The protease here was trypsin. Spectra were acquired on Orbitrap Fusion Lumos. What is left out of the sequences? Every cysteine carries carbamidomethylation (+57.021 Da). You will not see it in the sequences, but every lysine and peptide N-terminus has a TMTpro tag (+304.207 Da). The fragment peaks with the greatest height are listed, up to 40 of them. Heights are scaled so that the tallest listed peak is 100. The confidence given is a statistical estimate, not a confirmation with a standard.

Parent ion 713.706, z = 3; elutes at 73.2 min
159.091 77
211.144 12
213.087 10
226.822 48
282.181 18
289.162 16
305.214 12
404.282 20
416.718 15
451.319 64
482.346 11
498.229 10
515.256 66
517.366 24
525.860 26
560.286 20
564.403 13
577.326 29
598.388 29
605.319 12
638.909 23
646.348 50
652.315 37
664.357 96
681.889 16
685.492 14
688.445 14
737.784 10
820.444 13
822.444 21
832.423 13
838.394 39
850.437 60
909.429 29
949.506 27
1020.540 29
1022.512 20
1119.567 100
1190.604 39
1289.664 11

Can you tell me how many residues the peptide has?
The peptide has 16 residues.

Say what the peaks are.
159.091 (W immonium), 211.144 (int PL), 282.181 (int APL), 289.162 (y_2), 305.214 (whole tag), 498.229 (y_4-NH3), 515.256 (y_4), 560.286 (y_9²⁺), 577.326 (b_3), 605.319 (int PLAWH), 646.348 (b_4-H2O), 652.315 (y_5), 664.357 (b_4), 822.444 (a_5), 832.423 (y_14²⁺), 838.394 (y_6), 850.437 (b_5), 909.429 (y_7), 949.506 (b_6), 1020.540 (b_7), 1022.512 (y_8), 1119.567 (y_9), 1190.604 (y_10), 1289.664 (y_11)

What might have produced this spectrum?
GNTSWVAPLAWHPENR
Confidence: 99%

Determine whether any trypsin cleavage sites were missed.
None.

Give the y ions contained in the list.
y2, y4, y5, y6, y7, y8, y9, y10, y11 and y14.